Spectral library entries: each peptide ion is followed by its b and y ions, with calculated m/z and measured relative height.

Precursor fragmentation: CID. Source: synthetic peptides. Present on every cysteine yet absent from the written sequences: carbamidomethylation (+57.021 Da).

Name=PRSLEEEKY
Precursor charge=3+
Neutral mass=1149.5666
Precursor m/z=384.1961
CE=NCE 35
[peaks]
171.100: 8 <b(3)²⁺>
182.081: 26 <y(1)>
220.113: 2 <y(3)²⁺>
227.642: 24 <b(4)²⁺>
254.161: 14 <b(2)>
284.634: 2 <y(4)²⁺>
292.164: 100 <b(5)²⁺>
310.176: 16 <y(2)>
341.193: 27 <b(3)>
349.156: 5 <y(5)²⁺>
356.685: 33 <b(6)²⁺>
405.698: 3 <y(6)²⁺>
421.206: 20 <b(7)²⁺>
439.219: 26 <y(3)>
449.214: 3 <y(7)²⁺>
454.277: 54 <b(4)>
485.254: 40 <b(8)²⁺>
527.264: 8 <y(8)²⁺>
568.261: 59 <y(4)>
583.320: 22 <b(5)>
697.304: 14 <y(5)>
712.362: 6 <b(6)>
841.405: 12 <b(7)>

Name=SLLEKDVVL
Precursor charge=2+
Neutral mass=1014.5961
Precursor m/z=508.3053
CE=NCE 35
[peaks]
201.123: 23 <b(2)>
231.170: 12 <y(2)>
314.207: 11 <b(3)>
330.239: 1 <y(3)>
393.224: 6 <b(7)²⁺>
408.247: 24 <y(7)²⁺>
442.758: 49 <b(8)²⁺>
443.250: 20 <b(4)>
445.266: 2 <y(4)>
464.789: 13 <y(8)²⁺>
571.345: 5 <b(5)>
573.361: 8 <y(5)>
686.372: 2 <b(6)>
702.403: 22 <y(6)>
785.440: 41 <b(7)>
815.487: 57 <y(7)>
884.509: 100 <b(8)>

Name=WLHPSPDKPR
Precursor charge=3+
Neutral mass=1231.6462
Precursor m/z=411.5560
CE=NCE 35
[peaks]
175.119: 1 <y(1)>
200.637: 10 <y(3)²⁺>
272.172: 51 <y(2)>
300.171: 16 <b(2)>
306.677: 16 <y(5)²⁺>
311.161: 2 <b(5)²⁺>
350.193: 5 <y(6)²⁺>
398.719: 53 <y(7)²⁺>
400.267: 56 <y(3)>
437.230: 17 <b(3)>
467.249: 100 <y(8)²⁺>
481.248: 1 <b(8)²⁺>
515.294: 4 <y(4)>
523.791: 26 <y(9)²⁺>
529.775: 1 <b(9)²⁺>
534.282: 3 <b(4)>
612.346: 9 <y(5)>
621.314: 3 <b(5)>
699.378: 5 <y(6)>
796.431: 6 <y(7)>
833.394: 3 <b(7)>

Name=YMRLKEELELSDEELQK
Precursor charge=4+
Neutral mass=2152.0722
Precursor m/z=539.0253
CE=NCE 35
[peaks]
259.153: 3 <y(4)²⁺>
275.171: 4 <y(2)>
323.674: 6 <y(5)²⁺>
381.187: 24 <y(6)²⁺>
388.255: 25 <y(3)>
398.206: 9 <b(9)³⁺>
411.221: 1 <b(6)²⁺>
424.703: 38 <y(7)²⁺>
435.901: 34 <b(10)³⁺>
451.212: 1 <b(3)>
464.911: 79 <b(11)³⁺>
475.742: 2 <b(7)²⁺>
481.245: 15 <y(8)²⁺>
503.254: 36 <b(12)³⁺>
517.298: 36 <y(4)>
530.602: 100 <y(13)³⁺>
532.284: 7 <b(8)²⁺>
545.767: 3 <y(9)²⁺>
589.282: 28 <b(14)³⁺>
596.805: 48 <b(9)²⁺>
620.330: 2 <y(15)³⁺>
626.977: 26 <b(15)³⁺>
646.341: 26 <y(5)>
653.347: 99 <b(10)²⁺>
664.010: 11 <y(16)³⁺>
666.830: 1 <y(11)²⁺>
669.663: 41 <b(16)³⁺>
692.391: 3 <b(5)>
696.863: 63 <b(11)²⁺>
754.377: 44 <b(12)²⁺>
761.368: 39 <y(6)>
818.898: 20 <b(13)²⁺>
848.400: 16 <y(7)>
883.419: 44 <b(14)²⁺>
939.961: 4 <b(15)²⁺>
961.484: 1 <y(8)>

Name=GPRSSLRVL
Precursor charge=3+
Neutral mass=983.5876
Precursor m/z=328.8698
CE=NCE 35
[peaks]
132.102: 13 <y(1)>
155.081: 3 <b(2)>
156.095: 3 <b(3)²⁺>
199.611: 4 <b(4)²⁺>
231.170: 6 <y(2)>
243.127: 16 <b(5)²⁺>
250.681: 12 <y(4)²⁺>
294.197: 4 <y(5)²⁺>
299.669: 16 <b(6)²⁺>
311.183: 10 <b(3)>
377.720: 27 <b(7)²⁺>
387.271: 70 <y(3)>
398.215: 7 <b(4)>
415.764: 28 <y(7)²⁺>
427.254: 100 <b(8)²⁺>
464.290: 7 <y(8)²⁺>
485.247: 9 <b(5)>
500.355: 34 <y(4)>
587.388: 3 <y(5)>

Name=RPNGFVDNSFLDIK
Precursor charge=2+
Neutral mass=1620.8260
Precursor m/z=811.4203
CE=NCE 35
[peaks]
254.161: 2 <b(2)>
260.197: 14 <y(2)>
375.224: 6 <y(3)>
488.308: 3 <y(4)>
494.236: 3 <b(9)²⁺>
567.770: 5 <b(10)²⁺>
572.294: 3 <b(5)>
624.312: 6 <b(11)²⁺>
635.376: 3 <y(5)>
671.362: 10 <b(6)>
681.826: 20 <b(12)²⁺>
722.408: 3 <y(6)>
733.370: 1 <y(13)²⁺>
738.367: 4 <b(13)²⁺>
786.389: 44 <b(7)>
836.451: 30 <y(7)>
900.432: 7 <b(8)>
951.478: 3 <y(8)>
987.464: 13 <b(9)>
1050.547: 1 <y(9)>
1134.533: 16 <b(10)>
1247.617: 18 <b(11)>
1254.636: 2 <y(11)>
1362.644: 100 <b(12)>
1368.679: 4 <y(12)>
1465.732: 4 <y(13)>
1475.728: 20 <b(13)>

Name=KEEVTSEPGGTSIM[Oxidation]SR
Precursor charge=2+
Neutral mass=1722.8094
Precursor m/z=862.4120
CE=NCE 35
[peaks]
258.145: 1 <b(2)>
387.187: 2 <b(3)>
450.719: 1 <b(8)²⁺>
486.256: 4 <b(4)>
522.270: 2 <y(4)>
569.264: 4 <y(11)²⁺>
587.304: 4 <b(5)>
609.302: 3 <y(5)>
658.322: 1 <b(13)²⁺>
674.336: 5 <b(6)>
710.350: 1 <y(6)>
733.843: 2 <y(14)²⁺>
767.372: 11 <y(7)>
775.356: 5 <b(15)²⁺>
798.365: 15 <y(15)²⁺>
803.378: 53 <b(7)>
824.393: 4 <y(8)>
900.431: 2 <b(8)>
921.446: 100 <y(9)>
957.452: 2 <b(9)>
1050.488: 14 <y(10)>
1115.521: 4 <b(11)>
1137.521: 16 <y(11)>
1238.568: 20 <y(12)>
1315.638: 2 <b(13)>
1337.637: 5 <y(13)>
1466.679: 3 <y(14)>
1595.722: 2 <y(15)>

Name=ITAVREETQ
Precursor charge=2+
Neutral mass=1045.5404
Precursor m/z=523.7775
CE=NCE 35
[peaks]
215.139: 25 <b(2)>
248.124: 20 <y(2)>
286.176: 4 <b(3)>
377.167: 2 <y(3)>
385.245: 8 <b(4)>
416.712: 16 <y(7)²⁺>
450.743: 5 <b(8)²⁺>
467.235: 14 <y(8)²⁺>
506.209: 23 <y(4)>
541.346: 10 <b(5)>
662.310: 32 <y(5)>
670.388: 6 <b(6)>
761.379: 25 <y(6)>
799.431: 40 <b(7)>
832.416: 100 <y(7)>
900.479: 53 <b(8)>
933.464: 16 <y(8)>